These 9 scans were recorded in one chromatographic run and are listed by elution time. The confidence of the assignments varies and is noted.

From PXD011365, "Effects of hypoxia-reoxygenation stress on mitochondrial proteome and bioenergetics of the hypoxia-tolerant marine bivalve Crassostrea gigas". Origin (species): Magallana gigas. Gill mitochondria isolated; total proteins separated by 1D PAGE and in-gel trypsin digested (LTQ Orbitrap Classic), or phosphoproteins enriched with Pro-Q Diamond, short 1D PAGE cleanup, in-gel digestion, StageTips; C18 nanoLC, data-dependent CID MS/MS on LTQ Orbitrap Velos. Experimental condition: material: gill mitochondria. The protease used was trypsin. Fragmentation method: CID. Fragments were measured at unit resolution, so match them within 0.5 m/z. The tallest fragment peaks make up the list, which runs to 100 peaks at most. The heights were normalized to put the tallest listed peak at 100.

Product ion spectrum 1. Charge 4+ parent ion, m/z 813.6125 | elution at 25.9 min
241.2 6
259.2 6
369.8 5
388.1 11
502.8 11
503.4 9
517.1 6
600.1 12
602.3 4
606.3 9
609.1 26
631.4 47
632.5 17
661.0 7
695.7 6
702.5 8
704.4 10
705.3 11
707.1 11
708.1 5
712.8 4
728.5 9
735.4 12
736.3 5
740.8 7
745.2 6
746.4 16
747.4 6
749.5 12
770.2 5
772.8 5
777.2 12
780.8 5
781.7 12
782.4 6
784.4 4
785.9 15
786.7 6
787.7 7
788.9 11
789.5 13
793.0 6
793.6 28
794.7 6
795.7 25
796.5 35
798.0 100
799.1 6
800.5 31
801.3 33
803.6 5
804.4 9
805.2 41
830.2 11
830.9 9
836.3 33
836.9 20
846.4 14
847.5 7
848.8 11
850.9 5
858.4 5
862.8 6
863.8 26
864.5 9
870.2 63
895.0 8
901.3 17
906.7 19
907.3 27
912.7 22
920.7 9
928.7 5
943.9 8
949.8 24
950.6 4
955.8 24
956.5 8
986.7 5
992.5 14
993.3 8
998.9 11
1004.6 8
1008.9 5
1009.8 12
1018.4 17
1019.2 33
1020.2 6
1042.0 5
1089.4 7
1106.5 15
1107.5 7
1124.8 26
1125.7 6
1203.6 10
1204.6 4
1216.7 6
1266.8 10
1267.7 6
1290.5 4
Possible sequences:
* HSYVVETMAQGVIEM[Oxidation]EDTYGMDDKISER via the M+2 peak | 45%
* HSYVVETMAQGVIEMEDTYGM[Oxidation]DDKISER via the M+2 peak | 10%
* QDEDSAMESMDTASMSGRSALTSNVFKDLK | 10%
Fragment assignments, assuming the first:
388.1 b3
602.3 b11++
772.8 b14++
846.4 b15++
1018.4 b9
1019.2 b18++
1203.6 b11
1204.6 b11 iso1

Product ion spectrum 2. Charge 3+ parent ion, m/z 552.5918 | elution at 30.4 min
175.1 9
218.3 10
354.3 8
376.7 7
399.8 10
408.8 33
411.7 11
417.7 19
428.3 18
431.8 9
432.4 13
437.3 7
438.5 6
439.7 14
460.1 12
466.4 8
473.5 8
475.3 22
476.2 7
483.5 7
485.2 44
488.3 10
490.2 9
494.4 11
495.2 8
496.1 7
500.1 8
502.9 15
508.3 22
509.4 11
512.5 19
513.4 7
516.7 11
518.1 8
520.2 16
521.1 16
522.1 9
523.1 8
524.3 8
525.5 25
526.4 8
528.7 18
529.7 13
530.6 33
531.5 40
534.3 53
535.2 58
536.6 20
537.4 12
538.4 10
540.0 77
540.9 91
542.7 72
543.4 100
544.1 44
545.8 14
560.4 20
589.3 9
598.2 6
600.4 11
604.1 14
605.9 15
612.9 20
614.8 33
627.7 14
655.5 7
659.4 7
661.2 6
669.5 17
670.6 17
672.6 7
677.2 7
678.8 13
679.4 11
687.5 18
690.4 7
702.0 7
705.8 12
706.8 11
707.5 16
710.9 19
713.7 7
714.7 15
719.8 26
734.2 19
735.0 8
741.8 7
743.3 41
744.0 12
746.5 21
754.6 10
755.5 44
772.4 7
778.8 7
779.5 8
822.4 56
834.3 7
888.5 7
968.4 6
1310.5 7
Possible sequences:
* KVAEN[Deamidated]GSM[Oxidation]DFQDVAK | 95%
Mods: deamidation on N5 and oxidation on M8
Elemental formula: C69H110N18O27S
Theoretical neutral mass: 1654.7509 Da
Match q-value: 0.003
Fragment assignments:
218.3 y2
354.3 y6++
408.8 b8-H2O++
411.7 y7++
417.7 b8++
428.3 b4
432.4 y4
466.4 b9-H2O++
475.3 b9++
485.2 y8++
528.7 y9++
540.0 b10-H2O++
543.4 b5
560.4 y5
600.4 b6
612.9 b11++
614.8 y11++
670.6 b12++ or y12-H2O++
679.4 y12++
687.5 b7
690.4 y6-NH3
707.5 y6
710.9 b13-H2O++
719.8 b13++
746.5 b14-H2O++
755.5 b14++
822.4 y7
834.3 b8

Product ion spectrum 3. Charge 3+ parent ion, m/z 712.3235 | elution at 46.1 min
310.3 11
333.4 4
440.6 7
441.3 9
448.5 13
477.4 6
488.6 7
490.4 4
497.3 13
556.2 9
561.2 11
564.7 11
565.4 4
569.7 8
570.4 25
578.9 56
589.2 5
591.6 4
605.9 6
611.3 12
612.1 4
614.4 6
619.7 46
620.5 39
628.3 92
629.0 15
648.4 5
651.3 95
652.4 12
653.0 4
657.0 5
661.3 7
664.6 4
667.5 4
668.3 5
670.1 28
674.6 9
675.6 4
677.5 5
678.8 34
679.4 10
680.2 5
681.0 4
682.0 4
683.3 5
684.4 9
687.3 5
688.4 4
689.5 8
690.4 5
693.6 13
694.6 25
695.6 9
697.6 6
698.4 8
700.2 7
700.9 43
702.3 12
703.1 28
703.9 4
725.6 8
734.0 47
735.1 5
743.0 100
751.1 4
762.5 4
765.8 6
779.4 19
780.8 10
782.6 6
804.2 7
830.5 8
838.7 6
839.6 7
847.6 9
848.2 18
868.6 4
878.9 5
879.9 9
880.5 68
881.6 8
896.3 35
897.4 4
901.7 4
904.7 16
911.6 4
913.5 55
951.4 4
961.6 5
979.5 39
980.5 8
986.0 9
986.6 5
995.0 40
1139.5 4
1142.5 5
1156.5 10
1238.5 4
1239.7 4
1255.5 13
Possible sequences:
* N[Deamidated]GHNENDNPYVTQPIMYK | 70%
* NGHNEN[Deamidated]DNPYVTQPIMYK | 15%
* NGHN[Deamidated]ENDNPYVTQPIMYK | 10%
Fragment assignments, assuming the first:
497.3 b9++
578.9 b10++
611.3 y10-H2O++
628.3 b11++
651.3 y5
652.4 y5 iso1
677.5 y11++
678.8 b12++
743.0 b13++
779.4 y6
880.5 y7
881.6 y7 iso1
896.3 b8
897.4 b8 iso1
913.5 y15++ or b16++
961.6 y8-H2O
979.5 y8
980.5 y8 iso1
986.0 b17-H2O++
995.0 b17++
1142.5 y9
1156.5 b10
1239.7 y10
1255.5 b11

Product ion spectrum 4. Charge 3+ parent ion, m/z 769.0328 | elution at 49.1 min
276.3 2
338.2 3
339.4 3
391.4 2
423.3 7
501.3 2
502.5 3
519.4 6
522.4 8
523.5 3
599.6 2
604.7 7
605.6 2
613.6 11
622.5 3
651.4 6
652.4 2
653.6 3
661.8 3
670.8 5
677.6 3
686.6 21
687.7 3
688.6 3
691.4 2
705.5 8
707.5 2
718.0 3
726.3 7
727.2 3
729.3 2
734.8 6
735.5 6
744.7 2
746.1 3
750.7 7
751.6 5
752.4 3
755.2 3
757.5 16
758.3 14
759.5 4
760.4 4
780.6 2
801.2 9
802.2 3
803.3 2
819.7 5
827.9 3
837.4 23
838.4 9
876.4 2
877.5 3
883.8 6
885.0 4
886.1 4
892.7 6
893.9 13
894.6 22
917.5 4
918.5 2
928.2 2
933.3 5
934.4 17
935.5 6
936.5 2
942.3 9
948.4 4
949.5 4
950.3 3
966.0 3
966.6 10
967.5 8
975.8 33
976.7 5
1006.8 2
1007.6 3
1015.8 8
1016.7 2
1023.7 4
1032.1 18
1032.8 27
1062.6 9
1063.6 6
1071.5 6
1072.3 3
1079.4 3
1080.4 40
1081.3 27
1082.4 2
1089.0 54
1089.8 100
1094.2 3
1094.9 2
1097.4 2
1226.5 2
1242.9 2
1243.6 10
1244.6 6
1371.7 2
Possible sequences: none found

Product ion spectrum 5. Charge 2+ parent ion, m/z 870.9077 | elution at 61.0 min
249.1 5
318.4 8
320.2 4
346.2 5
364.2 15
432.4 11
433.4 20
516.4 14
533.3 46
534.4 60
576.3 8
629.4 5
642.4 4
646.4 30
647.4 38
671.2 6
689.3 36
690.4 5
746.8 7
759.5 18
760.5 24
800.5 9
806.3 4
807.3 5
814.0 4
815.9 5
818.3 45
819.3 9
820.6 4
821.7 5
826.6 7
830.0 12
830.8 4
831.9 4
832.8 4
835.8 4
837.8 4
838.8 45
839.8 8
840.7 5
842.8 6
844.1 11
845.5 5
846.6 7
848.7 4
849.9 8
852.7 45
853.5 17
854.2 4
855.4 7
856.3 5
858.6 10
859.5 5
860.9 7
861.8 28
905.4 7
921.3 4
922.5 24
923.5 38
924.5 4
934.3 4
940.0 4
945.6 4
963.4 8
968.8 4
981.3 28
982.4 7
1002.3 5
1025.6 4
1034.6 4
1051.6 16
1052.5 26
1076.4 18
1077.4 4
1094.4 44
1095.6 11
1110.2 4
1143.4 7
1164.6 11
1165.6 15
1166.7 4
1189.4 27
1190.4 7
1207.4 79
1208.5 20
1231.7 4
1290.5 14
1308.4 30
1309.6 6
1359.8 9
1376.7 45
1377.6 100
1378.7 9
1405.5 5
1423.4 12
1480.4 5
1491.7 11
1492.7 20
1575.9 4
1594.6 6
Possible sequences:
* M[Oxidation]TDPDLEYLITN[Deamidated]GNK | 95%
Mods: oxidation on M1 and deamidation on N12
Elemental formula: C74H117N17O29S
Theoretical neutral mass: 1739.7924 Da
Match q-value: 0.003
Species: Magallana gigas
Fragment assignments:
249.1 b2
346.2 b3-H2O
364.2 b3
433.4 y4 or a4
516.4 y5-H2O
534.4 y5
576.3 b5
629.4 y6-H2O
647.4 y6
671.2 b6-H2O
689.3 b6
690.4 b6 iso1
746.8 y13++
760.5 y7
800.5 b7-H2O
818.3 b7
819.3 b7 iso1
861.8 precursor-H2O++
905.4 y8-H2O
923.5 y8
924.5 y8 iso1
963.4 b8-H2O
981.3 b8
982.4 b8 iso1
1034.6 y9-H2O
1052.5 y9
1076.4 b9-H2O
1077.4 b9-H2O iso1
1094.4 b9
1165.6 y10
1166.7 y10 iso1
1189.4 b10-H2O
1190.4 b10-H2O iso1
1207.4 b10
1208.5 b10 iso1
1290.5 b11-H2O
1308.4 b11
1309.6 b11 iso1
1359.8 y12-H2O
1377.6 y12
1378.7 y12 iso1
1405.5 b12-H2O
1423.4 b12
1492.7 y13
1575.9 y14-H2O
1594.6 b14

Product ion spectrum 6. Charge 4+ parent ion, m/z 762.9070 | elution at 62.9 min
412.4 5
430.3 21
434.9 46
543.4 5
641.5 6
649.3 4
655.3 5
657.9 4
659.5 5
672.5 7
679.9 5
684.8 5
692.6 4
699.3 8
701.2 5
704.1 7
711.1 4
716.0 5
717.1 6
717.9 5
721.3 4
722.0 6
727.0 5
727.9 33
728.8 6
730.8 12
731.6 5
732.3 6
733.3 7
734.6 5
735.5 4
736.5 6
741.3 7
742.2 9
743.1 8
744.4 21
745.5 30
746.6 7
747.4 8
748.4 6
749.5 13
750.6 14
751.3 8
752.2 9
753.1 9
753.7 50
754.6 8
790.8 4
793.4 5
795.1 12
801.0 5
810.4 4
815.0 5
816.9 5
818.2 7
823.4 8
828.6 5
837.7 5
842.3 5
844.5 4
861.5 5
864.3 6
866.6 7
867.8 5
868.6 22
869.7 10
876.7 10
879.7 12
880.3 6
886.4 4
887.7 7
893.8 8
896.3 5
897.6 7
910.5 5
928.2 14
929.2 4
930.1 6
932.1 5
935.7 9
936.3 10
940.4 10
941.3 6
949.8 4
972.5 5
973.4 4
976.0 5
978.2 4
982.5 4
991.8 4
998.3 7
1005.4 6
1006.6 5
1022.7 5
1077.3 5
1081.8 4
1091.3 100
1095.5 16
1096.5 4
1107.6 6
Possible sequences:
* KFPAEVNLYTKPTVYQN[Deamidated]GEPVFIPAPK | 90%
Mods: deamidation on N17
Elemental formula: C145H218N32O40
Theoretical neutral mass: 3047.6008 Da
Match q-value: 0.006
Fragment assignments:
434.9 y8++
727.9 b19+++
730.8 y13++
745.5 b13++
795.1 b14++
868.6 y8
869.7 y8 iso1
876.7 b15++
879.7 y16++
940.4 b16++
1091.3 b19++

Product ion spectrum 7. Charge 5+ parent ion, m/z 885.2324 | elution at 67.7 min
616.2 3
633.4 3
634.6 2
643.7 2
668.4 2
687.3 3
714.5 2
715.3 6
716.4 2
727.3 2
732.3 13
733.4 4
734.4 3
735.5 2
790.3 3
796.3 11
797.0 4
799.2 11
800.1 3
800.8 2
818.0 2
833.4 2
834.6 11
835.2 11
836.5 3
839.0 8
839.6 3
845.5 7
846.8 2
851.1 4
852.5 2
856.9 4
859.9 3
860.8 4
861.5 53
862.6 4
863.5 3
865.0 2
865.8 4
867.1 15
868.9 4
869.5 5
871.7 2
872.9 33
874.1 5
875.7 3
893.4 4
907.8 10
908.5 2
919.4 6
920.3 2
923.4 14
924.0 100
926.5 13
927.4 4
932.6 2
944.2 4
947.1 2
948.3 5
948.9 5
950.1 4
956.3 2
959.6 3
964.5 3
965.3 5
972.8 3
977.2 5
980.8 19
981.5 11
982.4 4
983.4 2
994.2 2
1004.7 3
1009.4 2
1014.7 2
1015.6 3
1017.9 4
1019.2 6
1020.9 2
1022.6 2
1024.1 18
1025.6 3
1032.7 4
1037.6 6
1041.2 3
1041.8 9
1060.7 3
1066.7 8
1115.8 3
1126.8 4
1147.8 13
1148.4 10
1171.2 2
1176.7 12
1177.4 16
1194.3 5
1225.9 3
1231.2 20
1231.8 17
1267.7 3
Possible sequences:
* LM[Oxidation]EENVYSPFQEYVYKPVM[Dioxidation]DMIAGSGKPAEEEQKPLVK | 20%
* LM[Oxidation]EENVYSPFQEYVYKPVMDM[Dioxidation]IAGSGKPAEEEQKPLVK | 15%
Fragment assignments, assuming the first:
732.3 b6
733.4 b6 iso1
796.3 y22+++
799.2 y15++
834.6 y16++
839.0 y23+++
926.5 y25+++
980.8 y26+++
1147.8 y30+++
1176.7 y31+++
1231.2 y32+++
1267.7 y11

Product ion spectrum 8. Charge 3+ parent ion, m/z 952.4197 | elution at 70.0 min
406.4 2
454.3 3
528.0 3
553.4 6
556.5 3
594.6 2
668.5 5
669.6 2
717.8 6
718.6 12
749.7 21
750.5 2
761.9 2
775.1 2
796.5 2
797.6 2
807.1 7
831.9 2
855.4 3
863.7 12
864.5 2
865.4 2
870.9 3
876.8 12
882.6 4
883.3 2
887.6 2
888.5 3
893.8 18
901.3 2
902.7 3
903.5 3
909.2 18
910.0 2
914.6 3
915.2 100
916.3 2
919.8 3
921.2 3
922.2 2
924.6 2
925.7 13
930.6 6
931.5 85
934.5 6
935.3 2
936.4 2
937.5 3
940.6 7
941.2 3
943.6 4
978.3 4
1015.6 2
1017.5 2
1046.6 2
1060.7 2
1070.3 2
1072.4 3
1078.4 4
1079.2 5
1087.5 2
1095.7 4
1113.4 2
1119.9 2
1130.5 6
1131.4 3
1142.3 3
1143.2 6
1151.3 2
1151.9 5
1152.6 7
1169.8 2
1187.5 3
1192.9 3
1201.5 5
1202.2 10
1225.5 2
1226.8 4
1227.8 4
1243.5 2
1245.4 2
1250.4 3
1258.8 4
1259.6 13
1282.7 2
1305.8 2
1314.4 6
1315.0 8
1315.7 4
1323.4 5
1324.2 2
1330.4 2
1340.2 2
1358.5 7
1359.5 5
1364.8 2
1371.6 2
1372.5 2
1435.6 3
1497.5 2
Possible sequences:
* IPQDTQW[Dioxidation]NDIDYM[Oxidation]DEFKDFTTGK | 85%
Mods: dioxidation on W7 and oxidation on M13
Elemental formula: C125H179N29O46S
Theoretical neutral mass: 2854.2280 Da
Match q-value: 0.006
Species: Magallana gigas
Fragment assignments:
454.3 b4
553.4 y5
749.7 y12++
796.5 y7
863.7 y14++
876.8 y21-H2O+++ or y21-NH3+++
909.2 y22-NH3+++ or y22-H2O+++
915.2 y22+++
943.6 y8
1072.4 y9
1113.4 b9-NH3
1130.5 b9
1131.4 b9 iso1
1151.9 b18++
1187.5 y10
1201.5 y19++
1243.5 b10
1358.5 b11
1359.5 b11 iso1

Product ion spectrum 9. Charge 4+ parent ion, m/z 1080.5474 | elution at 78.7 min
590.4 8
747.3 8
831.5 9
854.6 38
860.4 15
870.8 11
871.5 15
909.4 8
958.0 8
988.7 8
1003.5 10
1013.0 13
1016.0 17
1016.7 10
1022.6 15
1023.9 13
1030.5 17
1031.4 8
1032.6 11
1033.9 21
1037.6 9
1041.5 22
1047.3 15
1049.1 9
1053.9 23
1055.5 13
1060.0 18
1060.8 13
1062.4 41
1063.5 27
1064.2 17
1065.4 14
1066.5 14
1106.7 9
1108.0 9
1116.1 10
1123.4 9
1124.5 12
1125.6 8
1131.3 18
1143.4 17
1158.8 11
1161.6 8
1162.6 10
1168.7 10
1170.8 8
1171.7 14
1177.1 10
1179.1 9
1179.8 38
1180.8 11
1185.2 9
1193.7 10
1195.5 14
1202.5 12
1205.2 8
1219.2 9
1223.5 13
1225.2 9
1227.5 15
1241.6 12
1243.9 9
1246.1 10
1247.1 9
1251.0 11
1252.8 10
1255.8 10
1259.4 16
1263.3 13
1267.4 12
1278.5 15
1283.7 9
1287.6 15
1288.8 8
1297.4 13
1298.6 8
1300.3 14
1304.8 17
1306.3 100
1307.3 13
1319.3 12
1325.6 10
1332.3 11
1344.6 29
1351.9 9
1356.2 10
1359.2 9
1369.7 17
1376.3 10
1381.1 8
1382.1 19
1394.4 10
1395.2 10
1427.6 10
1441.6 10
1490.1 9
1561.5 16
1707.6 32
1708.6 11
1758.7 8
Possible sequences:
* NLVGVDYVGIGADYDGVPELVEGLEDVSTYPYLFEELIR via the M+1 peak | 60%
Fragment assignments:
590.4 y9++
854.6 b17++
860.4 b8
1030.5 b10
1031.4 b10 iso1
1161.6 y9-H2O
1162.6 y9-NH3
1179.8 y9
1180.8 y9 iso1
1223.5 b24++
1287.6 b25++
1306.3 y22++
1707.6 b17
1708.6 b17 iso1